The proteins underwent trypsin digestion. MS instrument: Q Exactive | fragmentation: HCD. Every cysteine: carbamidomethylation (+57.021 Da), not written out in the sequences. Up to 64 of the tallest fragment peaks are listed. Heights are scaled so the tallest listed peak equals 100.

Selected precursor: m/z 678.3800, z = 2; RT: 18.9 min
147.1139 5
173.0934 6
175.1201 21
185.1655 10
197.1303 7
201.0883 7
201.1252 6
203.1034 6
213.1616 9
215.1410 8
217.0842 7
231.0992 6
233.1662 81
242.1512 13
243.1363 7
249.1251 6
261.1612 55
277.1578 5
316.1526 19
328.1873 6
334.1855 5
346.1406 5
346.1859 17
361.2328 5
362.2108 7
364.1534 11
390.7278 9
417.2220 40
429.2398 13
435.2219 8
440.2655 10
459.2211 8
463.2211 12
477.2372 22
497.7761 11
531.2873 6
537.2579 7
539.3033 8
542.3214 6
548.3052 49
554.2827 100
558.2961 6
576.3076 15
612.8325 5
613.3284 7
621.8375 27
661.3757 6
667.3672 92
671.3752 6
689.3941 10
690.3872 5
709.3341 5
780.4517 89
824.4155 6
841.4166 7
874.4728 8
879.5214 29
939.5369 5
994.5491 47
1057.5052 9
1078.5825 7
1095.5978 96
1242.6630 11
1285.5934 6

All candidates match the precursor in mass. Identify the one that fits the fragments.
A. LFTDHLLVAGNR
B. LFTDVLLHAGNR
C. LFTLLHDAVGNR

Which one? B, LFTDVLLHAGNR. Ion matches (b and y): 15 for A, 22 for B and 10 for C.

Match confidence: 0.99
Ions assigned: y1 (175.1201), int. VL-CO (185.1655), int. VL (213.1616), int. TD (217.0842), a2 (233.1662), int. FT (249.1251), b2 (261.1612), int. TDV (316.1526), int. DVL (328.1873), y6 2+ (334.1855), int. FTD-H2O (346.1406), y3 (346.1859), b3 (362.2108), int. FTD (364.1534), y7 2+ (390.7278), y4 (417.2220), int. TDVL (429.2398), y8 2+ (440.2655), int. FTDV (463.2211), b4 (477.2372), y9 2+ (497.7761), y5-NH3 (537.2579), y10 2+ (548.3052), y5 (554.2827), b5-H2O (558.2961), b5 (576.3076), y11-H2O 2+ (612.8325), y11-NH3 2+ (613.3284), y11 2+ (621.8375), y6 (667.3672), b6-H2O (671.3752), b6 (689.3941), y7 (780.4517), y8 (879.5214), b8 (939.5369), y9 (994.5491), y10 (1095.5978), y11 (1242.6630)